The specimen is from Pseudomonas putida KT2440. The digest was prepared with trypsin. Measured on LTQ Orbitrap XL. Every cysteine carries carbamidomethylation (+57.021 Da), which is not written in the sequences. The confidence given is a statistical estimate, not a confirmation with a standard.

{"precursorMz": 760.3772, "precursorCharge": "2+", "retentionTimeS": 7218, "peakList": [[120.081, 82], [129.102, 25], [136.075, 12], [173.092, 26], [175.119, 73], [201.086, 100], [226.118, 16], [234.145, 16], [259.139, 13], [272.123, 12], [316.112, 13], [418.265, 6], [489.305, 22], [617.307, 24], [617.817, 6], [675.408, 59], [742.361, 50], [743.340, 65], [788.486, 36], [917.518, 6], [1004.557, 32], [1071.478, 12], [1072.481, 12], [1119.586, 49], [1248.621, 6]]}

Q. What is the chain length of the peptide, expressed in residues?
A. The peptide is 15 residues long.

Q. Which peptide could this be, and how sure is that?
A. EAAEDSEISVAALSK
Confidence in the match: 99%

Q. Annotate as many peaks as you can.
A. y2 +SK at 234.15, y4 +AL at 418.27, y5 +A at 489.31, y7 +SV at 675.41, y8 +I at 788.49, y9 +E at 917.52, y10 +S at 1004.56, y11 +D at 1119.59, y12 +E at 1248.62, b2 +EA at 201.09, b3 +A at 272.12, y1-H2O at 129.10, a2 at 173.09, internal-AED at 316.11

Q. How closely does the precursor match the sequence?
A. Expected m/z 760.3779; deviation -1.0 ppm.